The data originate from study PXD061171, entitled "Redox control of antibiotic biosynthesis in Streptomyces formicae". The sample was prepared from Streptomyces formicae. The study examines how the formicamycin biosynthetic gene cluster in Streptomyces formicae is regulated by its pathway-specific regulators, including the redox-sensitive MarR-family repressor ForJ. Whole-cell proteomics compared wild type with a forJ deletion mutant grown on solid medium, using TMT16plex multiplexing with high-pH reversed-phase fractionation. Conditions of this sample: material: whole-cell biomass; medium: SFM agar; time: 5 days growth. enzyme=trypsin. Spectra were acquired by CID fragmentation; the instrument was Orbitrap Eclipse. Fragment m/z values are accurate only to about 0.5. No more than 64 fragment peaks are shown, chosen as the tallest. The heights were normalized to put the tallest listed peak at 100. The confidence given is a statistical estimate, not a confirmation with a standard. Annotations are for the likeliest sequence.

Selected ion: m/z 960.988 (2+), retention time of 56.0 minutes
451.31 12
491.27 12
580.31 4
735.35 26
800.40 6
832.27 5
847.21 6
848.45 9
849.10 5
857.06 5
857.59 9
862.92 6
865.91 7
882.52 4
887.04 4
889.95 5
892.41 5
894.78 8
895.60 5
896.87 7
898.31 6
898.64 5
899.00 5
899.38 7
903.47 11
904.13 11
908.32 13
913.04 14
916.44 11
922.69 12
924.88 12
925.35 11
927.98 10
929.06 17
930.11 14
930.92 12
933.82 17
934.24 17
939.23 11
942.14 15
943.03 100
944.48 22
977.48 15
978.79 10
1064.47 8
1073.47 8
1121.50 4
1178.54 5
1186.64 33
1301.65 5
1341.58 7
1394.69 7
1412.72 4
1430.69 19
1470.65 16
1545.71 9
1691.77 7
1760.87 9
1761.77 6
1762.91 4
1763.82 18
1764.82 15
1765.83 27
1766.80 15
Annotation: 451.31 -> y1; 491.27 -> b2; 580.31 -> y2; 735.35 -> b4; 800.40 -> y4; 848.45 -> b5; 857.59 -> y5; 944.48 -> y6; 977.48 -> b6; 1064.47 -> b7; 1073.47 -> y7; 1121.50 -> b8; 1178.54 -> b9; 1186.64 -> y8; 1301.65 -> y9; 1341.58 -> b10; 1412.72 -> y10-H2O; 1430.69 -> y10; 1470.65 -> b11; 1545.71 -> y11
Matches:
* [TMTpro]-ADEDLESGGYEK[TMTpro]: secure, 99%
PTMs: a TMTpro tag on the N-terminus and a TMTpro tag on K12 | Molecular formula: C70[13C]14H131N15[15N]4O31 | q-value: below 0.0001